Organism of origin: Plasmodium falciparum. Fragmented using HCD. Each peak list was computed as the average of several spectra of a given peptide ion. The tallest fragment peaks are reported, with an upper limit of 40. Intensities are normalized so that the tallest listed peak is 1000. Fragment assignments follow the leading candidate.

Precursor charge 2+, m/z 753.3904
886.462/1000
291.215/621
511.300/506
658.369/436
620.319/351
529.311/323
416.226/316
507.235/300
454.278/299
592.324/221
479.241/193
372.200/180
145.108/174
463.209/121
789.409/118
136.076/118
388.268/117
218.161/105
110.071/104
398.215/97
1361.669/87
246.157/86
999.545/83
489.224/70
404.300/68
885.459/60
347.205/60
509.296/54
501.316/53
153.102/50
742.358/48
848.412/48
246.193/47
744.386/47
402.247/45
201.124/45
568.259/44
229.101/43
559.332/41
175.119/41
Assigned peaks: y1 +K(+144.10) (291.22), y2 +Y (454.28), y3 +G (511.30), y4 +F (658.37), y5 +M (789.41), y6 +P (886.46), y7 +L (999.55), b1 +(+144.10)-T (246.16), b2 +T (347.21), b3 +C(+57.02) (507.24), b4 +L (620.32), b6 +PM (848.41), b3-18 (489.22), a1 (218.16), a3 (479.24), a4 (592.32), p-18^2 (744.39), int(PM) (229.10), immonium Y (136.08), intact tag (145.11)
Proposed peptides:
- (+144.10)-TTC(+57.02)LPMFGYK(+144.10) - 0.99
Formula: C63[13C]6H108N14[15N]2O17S2
Calculated monoisotopic mass: 1504.7662 Da
Backbone bonds with an ion: 9 of 9
Stretches of unproven order: none